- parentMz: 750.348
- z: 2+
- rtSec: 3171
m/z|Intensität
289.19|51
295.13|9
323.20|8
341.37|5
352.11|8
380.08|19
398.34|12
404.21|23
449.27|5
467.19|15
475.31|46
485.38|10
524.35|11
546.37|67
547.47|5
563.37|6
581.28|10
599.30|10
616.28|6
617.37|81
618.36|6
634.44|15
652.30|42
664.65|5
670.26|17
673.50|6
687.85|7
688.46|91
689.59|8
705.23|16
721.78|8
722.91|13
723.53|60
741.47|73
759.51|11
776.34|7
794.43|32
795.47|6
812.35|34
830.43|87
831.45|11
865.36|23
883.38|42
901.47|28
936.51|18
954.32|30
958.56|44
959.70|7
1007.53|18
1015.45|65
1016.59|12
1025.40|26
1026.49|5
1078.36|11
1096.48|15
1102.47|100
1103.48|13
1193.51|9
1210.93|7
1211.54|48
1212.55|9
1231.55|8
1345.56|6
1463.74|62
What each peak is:
- 289.19: y(3)
- 380.08: b(5)-H2O
- 398.34: b(5)
- 404.21: y(4)
- 467.19: b(6)-H2O
- 475.31: y(5)
- 485.38: b(6)
- 524.35: b(7)-H2O
- 546.37: y(6)
- 547.47: y(6) M+1
- 581.28: b(8)-H2O
- 599.30: b(8)
- 616.28: y(15)^2
- 617.37: y(7)
- 618.36: y(7) M+1
- 652.30: b(9)-H2O
- 670.26: b(9)
- 673.50: y(17)^2
- 688.46: y(8)
- 689.59: y(8) M+1
- 721.78: y(18)^2
- 741.47: parent-H2O^2
- 759.51: y(9)
- 794.43: b(11)-H2O
- 795.47: b(11)-H2O M+1
- 812.35: b(11)
- 830.43: y(10)
- 831.45: y(10) M+1
- 865.36: b(12)-H2O
- 883.38: b(12)
- 901.47: y(11)
- 936.51: b(13)-H2O
- 954.32: b(13)
- 958.56: y(12)
- 959.70: y(12) M+1
- 1007.53: b(14)-H2O
- 1015.45: y(13)
- 1016.59: y(13) M+1
- 1025.40: b(14)
- 1026.49: b(14) M+1
- 1096.48: b(15)
- 1102.47: y(14)
- 1103.48: y(14) M+1
- 1193.51: b(16)-H2O
- 1211.54: b(16)
- 1212.55: b(16) M+1
- 1231.55: y(15)
- 1345.56: y(17)
Matches:
1. GPGGESGGAAAAAAADGGR [99%]
Calculated monoisotopic mass: 1498.6760 Da
Matched intensity: 84%
Bonds covered: 15 of 18
Species: Trichonephila clavipes
Order not shown by the fragments: G17-R19

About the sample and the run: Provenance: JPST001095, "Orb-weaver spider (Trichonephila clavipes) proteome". The sample was prepared from Trichonephila clavipes. Sample conditions: material: dragline silk. The proteins underwent trypsin digestion. Mass spectrometer used: LTQ Orbitrap. Fragment masses are of low resolution, good to about 0.5 m/z.